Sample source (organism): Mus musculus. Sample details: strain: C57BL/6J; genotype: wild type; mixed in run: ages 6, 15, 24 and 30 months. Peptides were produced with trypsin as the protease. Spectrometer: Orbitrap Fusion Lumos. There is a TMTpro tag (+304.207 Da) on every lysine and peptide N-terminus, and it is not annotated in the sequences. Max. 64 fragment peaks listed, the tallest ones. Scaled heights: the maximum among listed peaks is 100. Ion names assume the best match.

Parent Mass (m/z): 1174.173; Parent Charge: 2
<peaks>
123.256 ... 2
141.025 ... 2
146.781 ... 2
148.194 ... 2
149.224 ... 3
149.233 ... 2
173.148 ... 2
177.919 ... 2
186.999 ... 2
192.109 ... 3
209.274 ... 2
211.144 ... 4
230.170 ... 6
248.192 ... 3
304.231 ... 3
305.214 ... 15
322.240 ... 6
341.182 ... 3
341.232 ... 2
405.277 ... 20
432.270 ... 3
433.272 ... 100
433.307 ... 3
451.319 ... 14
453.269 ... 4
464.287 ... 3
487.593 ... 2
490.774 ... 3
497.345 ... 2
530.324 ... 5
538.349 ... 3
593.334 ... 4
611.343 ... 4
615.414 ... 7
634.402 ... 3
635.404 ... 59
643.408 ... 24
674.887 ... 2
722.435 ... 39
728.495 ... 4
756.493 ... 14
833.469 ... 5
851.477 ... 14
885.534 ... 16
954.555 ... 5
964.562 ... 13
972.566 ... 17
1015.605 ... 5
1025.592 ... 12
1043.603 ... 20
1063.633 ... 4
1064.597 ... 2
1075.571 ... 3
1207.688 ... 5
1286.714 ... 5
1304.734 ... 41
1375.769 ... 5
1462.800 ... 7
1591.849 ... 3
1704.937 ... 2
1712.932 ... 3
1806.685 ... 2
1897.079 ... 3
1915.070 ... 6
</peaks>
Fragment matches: PL internal at 211.14, whole tag at 305.21, PGSV internal at 341.18, a1 at 405.28, b1 at 433.27, y1-H2O at 433.31, y1 at 451.32, PLLE internal at 453.27, b2 at 530.32, y2 at 538.35, PLLESA internal at 611.34, a3 at 615.41, y3 at 635.40, b3 at 643.41, y4 at 722.44, a4 at 728.50, b4 at 756.49, y5-H2O at 833.47, y5 at 851.48, b5 at 885.53, b6-H2O at 954.56, y6 at 964.56, b6 at 972.57, a7 at 1015.61, b7-H2O at 1025.59, b7 at 1043.60, y7 at 1063.63, y9 at 1207.69, y10-H2O at 1286.71, y10 at 1304.73, y11 at 1375.77, y12 at 1462.80, y13 at 1591.85, y14 at 1704.94, b14 at 1712.93, y16 at 1915.07
Peptide candidates:
1. QPLLESAPGSVLESPSK (almost certain)
Modified residues: only the fixed ones; Theoretical neutral mass: 2346.3292 Da; Intensity explained: 87%; Protein's organism: Mus musculus; Order not shown by the fragments: G9-S10